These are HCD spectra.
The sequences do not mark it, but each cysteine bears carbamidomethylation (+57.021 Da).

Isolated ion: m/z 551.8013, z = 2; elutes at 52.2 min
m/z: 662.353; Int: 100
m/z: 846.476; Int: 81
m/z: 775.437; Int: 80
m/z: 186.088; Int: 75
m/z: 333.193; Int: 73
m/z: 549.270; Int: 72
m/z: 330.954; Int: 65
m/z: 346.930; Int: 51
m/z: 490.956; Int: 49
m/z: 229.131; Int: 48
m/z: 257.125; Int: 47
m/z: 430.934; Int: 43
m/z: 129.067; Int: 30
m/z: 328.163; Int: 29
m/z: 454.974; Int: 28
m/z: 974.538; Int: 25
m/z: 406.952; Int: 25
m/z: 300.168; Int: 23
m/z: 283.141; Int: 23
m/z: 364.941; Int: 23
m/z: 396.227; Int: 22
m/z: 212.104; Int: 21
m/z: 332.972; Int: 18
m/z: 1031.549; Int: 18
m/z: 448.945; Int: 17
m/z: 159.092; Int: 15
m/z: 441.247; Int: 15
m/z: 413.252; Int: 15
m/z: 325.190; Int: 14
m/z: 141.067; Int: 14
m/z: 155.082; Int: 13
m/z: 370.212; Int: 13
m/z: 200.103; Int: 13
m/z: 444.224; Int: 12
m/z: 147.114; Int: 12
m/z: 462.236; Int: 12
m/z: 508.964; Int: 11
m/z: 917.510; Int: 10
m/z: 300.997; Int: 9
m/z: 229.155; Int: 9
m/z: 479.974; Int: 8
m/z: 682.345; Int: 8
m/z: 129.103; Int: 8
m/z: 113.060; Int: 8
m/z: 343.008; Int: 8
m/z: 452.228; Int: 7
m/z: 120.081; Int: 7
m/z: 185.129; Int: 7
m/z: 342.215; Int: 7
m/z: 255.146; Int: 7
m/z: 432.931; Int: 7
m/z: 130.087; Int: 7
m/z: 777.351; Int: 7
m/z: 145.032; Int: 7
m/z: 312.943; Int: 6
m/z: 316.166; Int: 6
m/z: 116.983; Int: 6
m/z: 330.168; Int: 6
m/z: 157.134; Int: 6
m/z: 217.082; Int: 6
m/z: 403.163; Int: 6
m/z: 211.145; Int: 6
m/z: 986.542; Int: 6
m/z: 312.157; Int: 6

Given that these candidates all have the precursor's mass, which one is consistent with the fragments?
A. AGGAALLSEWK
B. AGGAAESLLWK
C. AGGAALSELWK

Answer: A

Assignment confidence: 99%
Fragment annotation:
| m/z | ion |
|---|---|
| 147.114 | y1 +K |
| 333.193 | y2 +W |
| 462.236 | y3 +E |
| 549.270 | y4 +S |
| 662.353 | y5 +L |
| 775.437 | y6 +L |
| 846.476 | y7 +A |
| 917.510 | y8 +A |
| 974.538 | y9 +G |
| 1031.549 | y10 +G |
| 129.067 | b2 +AG |
| 186.088 | b3 +G |
| 257.125 | b4 +A |
| 328.163 | b5 +A |
| 441.247 | b6 +L |
| 129.103 | y1-H2O |
| 130.087 | y1-NH3 |
| 316.166 | y2-NH3 |
| 444.224 | y3-H2O |
| 229.131 | a4 |
| 300.168 | a5 |
| 413.252 | a6 |
| 157.134 | internal AL-CO |
| 185.129 | internal AL |
| 200.103 | internal GAA |
| 217.082 | internal SE |
| 312.157 | internal LSE-H2O |
| 330.168 | internal LSE |
| 403.163 | internal SEW |
| 159.092 | immonium W |